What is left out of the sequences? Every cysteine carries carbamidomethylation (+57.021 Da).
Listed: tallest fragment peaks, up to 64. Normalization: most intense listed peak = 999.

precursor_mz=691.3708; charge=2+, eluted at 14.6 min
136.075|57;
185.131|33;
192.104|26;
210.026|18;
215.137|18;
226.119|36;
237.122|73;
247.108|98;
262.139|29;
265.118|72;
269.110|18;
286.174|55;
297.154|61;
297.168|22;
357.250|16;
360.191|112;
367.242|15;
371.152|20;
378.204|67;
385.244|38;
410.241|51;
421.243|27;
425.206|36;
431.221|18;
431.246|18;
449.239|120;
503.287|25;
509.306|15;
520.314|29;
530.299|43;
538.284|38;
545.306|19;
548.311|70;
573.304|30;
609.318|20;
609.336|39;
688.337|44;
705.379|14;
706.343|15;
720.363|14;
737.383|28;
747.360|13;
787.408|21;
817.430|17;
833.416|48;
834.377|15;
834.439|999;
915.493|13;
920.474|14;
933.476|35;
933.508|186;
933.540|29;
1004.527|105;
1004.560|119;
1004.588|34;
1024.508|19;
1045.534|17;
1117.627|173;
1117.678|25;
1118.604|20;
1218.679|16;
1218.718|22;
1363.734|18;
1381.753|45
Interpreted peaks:
Y immonium: 136.08
int(TL): 215.14
int(PQ): 226.12
a2+: 237.12
b2-H2O+: 247.11
y2+: 262.14
b2+: 265.12
int(TLA): 286.17
int(PQA): 297.15
b3-H2O+: 360.19
b3+: 378.20
int(TLAV): 385.24
int(PQAL): 410.24
a4+: 421.24
y3+: 425.21
b4-H2O+: 431.22
b4+: 449.24
a5+: 520.31
b5-H2O+: 530.30
y4+: 538.28
b5+: 548.31
int(PQALY): 573.30
y5+: 609.32
y6-NH3+: 720.36
y6+: 737.38
y7+: 834.44
y8-H2O+: 915.49
y8+: 933.51
y9+: 1004.53
y10+: 1117.63
y11+: 1218.68
Assignment: YTLAVPQALYDK, 0.99
Formula: C65H100N14O19; Error: -1.4 ppm; Matched intensity: 76%; Bonds covered: 10 of 11

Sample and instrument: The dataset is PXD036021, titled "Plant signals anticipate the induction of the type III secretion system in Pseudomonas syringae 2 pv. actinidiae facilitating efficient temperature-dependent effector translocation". The sample under study is from Pseudomonas syringae. The sample was digested using trypsin. The peptides were measured on TripleTOF 5600.